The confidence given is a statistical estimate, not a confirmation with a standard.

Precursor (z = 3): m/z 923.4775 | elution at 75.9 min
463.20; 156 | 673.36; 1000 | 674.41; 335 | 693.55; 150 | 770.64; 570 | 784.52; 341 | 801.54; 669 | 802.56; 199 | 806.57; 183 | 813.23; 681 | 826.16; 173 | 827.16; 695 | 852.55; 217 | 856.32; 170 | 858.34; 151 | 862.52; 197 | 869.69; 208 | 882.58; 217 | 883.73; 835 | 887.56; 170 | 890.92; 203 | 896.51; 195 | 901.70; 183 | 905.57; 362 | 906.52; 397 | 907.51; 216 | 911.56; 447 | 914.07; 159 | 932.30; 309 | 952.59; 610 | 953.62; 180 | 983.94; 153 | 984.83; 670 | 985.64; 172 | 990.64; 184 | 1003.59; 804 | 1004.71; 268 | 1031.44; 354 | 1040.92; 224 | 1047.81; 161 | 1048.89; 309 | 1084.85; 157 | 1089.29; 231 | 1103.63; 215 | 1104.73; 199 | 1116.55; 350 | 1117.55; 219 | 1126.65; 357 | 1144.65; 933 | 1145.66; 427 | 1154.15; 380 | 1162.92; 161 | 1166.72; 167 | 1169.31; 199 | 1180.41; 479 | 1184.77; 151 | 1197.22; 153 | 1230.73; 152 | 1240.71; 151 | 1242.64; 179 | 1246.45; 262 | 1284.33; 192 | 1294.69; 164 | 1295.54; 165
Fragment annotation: y4 = 463.20, y6 +PL = 673.36, y7 +Q = 801.54, y8 +M = 932.30, y9 +A = 1003.59, y10 +L = 1116.55, y15 2+ = 813.23, y16 2+ +V = 862.52, y18 2+ +QD = 983.94, y19 2+ +L = 1040.92, b10 = 1144.65, b14 2+ = 770.64, b15 2+ +L = 827.16, b16 2+ +L = 883.73, b18 2+ +AM = 984.83, b19 2+ +Q = 1048.89, b22 2+ +PLS = 1197.22, y6 isotope = 674.41, y9 isotope = 1004.71, y10 isotope = 1117.55, b10 isotope = 1145.66
Sequence: LSMDLELQDVPGQLLLAMQPLSDNK, 99%
PTMs: none; Molecular formula: C120H202N30O40S2; Matched intensity: 50%; Order not fixed by the main ion series: L1-E6, Q8-D9, P11-L14, P20-L21, D23-K25

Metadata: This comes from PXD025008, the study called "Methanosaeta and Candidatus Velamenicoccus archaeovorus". Sample details: run type: fraction series; organism: Methanosaeta and Candidatus Velamenicoccus archaeovorus (enrichment culture); material: cells; medium: methanogenic medium with limonene as carbon source; fraction: gel slice 10. The digest was prepared with trypsin. Instrument used: LTQ Orbitrap Velos. Fragmentation used: CID. Fragments were measured at unit resolution, so match them within 0.5 m/z.